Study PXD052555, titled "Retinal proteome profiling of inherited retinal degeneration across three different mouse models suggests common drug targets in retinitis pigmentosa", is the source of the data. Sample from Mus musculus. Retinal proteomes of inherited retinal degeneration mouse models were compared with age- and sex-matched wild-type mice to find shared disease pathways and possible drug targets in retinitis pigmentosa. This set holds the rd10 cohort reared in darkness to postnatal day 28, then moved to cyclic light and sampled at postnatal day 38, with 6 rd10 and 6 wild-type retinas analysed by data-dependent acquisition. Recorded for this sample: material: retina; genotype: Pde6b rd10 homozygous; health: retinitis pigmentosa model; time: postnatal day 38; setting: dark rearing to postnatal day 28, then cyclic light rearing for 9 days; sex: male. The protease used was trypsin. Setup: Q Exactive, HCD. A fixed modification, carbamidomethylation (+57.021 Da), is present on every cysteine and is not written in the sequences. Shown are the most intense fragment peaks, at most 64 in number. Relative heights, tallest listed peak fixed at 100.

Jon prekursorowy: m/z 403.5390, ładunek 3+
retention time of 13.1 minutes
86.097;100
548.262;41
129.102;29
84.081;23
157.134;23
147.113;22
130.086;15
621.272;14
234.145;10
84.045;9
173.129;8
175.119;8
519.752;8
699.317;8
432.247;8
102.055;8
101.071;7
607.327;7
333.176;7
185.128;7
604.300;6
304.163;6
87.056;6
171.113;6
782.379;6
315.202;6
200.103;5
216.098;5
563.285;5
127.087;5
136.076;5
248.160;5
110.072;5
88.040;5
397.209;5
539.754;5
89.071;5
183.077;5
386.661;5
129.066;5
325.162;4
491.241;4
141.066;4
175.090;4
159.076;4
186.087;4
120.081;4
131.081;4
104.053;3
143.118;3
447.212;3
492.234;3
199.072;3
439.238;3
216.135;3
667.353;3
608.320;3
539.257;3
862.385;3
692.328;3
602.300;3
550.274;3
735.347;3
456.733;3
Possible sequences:
1) IGGAQN(deam)RNYSK (more likely than not, 80%)
2) IGGAQNRN(deam)YSK (less likely, 20%)
Taxon: Mus musculus | Observed mass: 1207.595 Da
Matched peaks, taking the likeliest candidate:
- 86.10: Imm-L/I
- 548.26: y10 2+
- 129.10: y1-H2O
- 84.08: Imm-K-NH3
- 147.11: y1
- 130.09: y1-NH3
- 234.15: y2
- 84.05: Imm-Q-NH3
- 519.75: y9 2+
- 101.07: Imm-Q
- 87.06: Imm-N
- 171.11: b2
- 782.38: y6
- 200.10: AQ internal
- 136.08: Imm-Y
- 397.21: y3
- 539.75: y10-NH3 2+
- 129.07: GA internal
- 491.24: y8 2+
- 186.09: GGA internal
- 143.12: a2
- 447.21: y7-NH3 2+
- 216.14: y2-H2O
- 667.35: y5
- 539.26: y10-H2O 2+